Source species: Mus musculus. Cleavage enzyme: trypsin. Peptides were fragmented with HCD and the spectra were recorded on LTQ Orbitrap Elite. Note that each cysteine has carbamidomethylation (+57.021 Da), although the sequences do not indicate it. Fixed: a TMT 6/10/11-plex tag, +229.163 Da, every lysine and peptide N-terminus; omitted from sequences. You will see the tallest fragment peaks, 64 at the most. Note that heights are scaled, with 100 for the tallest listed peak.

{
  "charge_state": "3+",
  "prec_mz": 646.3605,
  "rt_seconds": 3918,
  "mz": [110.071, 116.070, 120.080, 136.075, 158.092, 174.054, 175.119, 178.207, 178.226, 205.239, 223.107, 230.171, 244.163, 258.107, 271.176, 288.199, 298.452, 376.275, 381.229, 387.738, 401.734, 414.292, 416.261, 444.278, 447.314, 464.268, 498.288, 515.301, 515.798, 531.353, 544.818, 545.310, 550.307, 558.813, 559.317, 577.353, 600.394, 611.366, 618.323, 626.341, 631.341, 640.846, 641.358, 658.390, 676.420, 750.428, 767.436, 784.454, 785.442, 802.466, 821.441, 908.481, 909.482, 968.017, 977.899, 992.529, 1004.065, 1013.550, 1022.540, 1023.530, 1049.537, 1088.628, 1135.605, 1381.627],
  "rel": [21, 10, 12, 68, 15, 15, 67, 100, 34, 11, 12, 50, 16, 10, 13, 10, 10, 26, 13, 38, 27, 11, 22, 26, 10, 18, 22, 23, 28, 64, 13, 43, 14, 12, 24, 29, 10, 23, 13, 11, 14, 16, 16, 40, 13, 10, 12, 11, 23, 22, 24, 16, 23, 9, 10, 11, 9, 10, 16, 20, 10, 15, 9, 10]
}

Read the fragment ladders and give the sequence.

Taking the precursor at m/z 646.3605 with its charge of 3+, we get a neutral mass of 1936.060 Da.

Take water plus a proton (19.018) as the start and read the y series from the C-terminus:
y1 175.119: +156.101 = R
y2 288.199: +113.080 = L/I
y3 416.261: +128.062 = Q
y4 545.310: +129.049 = E
y5 658.390: +113.080 = L/I
y6 821.441: +163.051 = Y
y7 908.481: +87.040 = S
y8 1022.540: +114.059 = N
y9 1135.605: +113.065 = L/I
Mass difference, last y ion to MH+: 801.46 = residues not identified by this step

Combined: {801.46}LNSYLEQLR. These steps give only the mass of each gap. I and L are not distinguished.

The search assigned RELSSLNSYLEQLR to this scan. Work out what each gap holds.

- (+229.16)-RELSS: calculated 801.455, observed 801.46
Calculated mass 1936.058 Da; observed 1936.060 Da.

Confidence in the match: near certain
Labelled peaks:
- 175.119: y1
- 288.199: y2
- 416.261: y3
- 545.310: y4
- 658.390: y5
- 821.441: y6
- 908.481: y7
- 1022.540: y8
- 1135.605: y9
- 802.466: b5
- 401.734: b5 2+
- 515.301: b7 2+
- 558.813: b8 2+
- 158.092: y1-NH3
- 271.176: y2-NH3
- 641.358: y5-NH3
- 498.288: b2-NH3
- 611.366: b3-NH3
- 784.454: b5-H2O
- 785.442: b5-NH3
- 550.307: b8-NH3 2+
- 631.341: b9-H2O 2+
- 600.394: a3
- 258.107: internal EQ
- 136.075: imm. Y
- 230.171: cleaved tag
- 515.798: b7 2+ isotope